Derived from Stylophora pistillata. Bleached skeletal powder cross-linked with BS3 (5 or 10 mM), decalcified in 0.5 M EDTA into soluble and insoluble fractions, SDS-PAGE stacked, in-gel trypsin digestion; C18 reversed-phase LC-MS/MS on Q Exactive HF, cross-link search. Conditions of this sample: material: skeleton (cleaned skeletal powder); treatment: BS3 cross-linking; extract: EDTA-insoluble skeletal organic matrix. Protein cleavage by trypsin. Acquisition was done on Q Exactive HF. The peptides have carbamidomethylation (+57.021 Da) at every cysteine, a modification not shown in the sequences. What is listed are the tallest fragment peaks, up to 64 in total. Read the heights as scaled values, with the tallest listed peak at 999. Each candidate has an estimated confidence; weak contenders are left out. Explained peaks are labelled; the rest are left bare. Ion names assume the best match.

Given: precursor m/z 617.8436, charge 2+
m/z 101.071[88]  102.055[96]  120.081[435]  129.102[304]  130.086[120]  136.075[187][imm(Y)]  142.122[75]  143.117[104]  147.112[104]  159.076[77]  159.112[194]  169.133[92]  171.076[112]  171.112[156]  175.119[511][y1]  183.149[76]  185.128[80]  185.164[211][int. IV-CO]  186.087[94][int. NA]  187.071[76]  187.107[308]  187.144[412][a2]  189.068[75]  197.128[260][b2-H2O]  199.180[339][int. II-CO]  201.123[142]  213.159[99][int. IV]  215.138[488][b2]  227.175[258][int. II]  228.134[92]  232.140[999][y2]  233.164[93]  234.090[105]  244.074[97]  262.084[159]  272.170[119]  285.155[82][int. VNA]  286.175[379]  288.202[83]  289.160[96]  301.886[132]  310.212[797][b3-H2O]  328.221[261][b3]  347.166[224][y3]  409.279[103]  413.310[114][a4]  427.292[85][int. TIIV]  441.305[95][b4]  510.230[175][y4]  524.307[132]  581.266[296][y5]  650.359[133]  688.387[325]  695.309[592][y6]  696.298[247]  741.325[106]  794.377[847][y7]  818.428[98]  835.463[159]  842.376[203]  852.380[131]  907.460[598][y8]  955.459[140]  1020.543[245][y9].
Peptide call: LTIIVNAYN[Deamidated]GR, 99%
Modifications: deamidation on N9 | Molecular formula: C55H91N15O17 | Intensity explained: 59% | Backbone bonds with an ion: 9 of 10 | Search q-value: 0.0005